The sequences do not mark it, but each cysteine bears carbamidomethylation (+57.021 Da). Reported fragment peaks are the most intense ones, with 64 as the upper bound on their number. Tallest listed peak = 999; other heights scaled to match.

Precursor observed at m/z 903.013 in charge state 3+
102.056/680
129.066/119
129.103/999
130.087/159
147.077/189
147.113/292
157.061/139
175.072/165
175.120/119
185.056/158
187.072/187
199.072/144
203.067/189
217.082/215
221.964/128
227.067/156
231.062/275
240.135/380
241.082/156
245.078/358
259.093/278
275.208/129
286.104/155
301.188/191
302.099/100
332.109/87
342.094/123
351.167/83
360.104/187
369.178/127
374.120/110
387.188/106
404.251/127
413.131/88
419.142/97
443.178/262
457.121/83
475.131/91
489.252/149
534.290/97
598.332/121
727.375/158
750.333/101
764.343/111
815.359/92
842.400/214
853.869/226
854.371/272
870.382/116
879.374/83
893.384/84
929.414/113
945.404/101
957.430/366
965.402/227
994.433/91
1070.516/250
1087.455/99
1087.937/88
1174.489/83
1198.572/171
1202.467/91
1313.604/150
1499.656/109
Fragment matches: 147.113 y(1), 404.251 y(4), 598.332 y(6), 727.375 y(7), 842.400 y(8), 957.430 y(9), 1070.516 y(10), 1198.572 y(12), 1313.604 y(13), 1499.656 y(15), 750.333 y(15)^2, 879.374 y(17)^2, 965.402 y(19)^2, 1202.467 y(23)^2, 175.072 b(2), 419.142 b(4), 129.103 y(1)-H2O, 130.087 y(1)-NH3, 157.061 b(2)-H2O, 286.104 b(3)-H2O, 147.077 a(2), 302.099 DEG internal, 332.109 SED internal, 342.094 EDD-H2O internal, 360.104 EDD internal, 374.120 DEE internal, 475.131 EDDD internal, 102.056 imm E
Top candidate: SSEDDDEGDEEGEDGALDDEGHSGIK
Certainty: almost certain
Calculated mass: 2706.0172 Da; Backbone bonds with an ion: 15 of 25; Source protein: Ribosome biogenesis protein BOP1 (BOP1, Q14137); Precursor neutral mass: 2706.017 Da; Order not shown by the fragments: D5-E7, G8-D9, G12-E13, G15-A16, G21-H22, S23-I25

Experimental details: Sample organism: Homo sapiens. The sample: material: bladder tissue; method: LC-MS/MS, Q Exactive HF. Frag. method: HCD.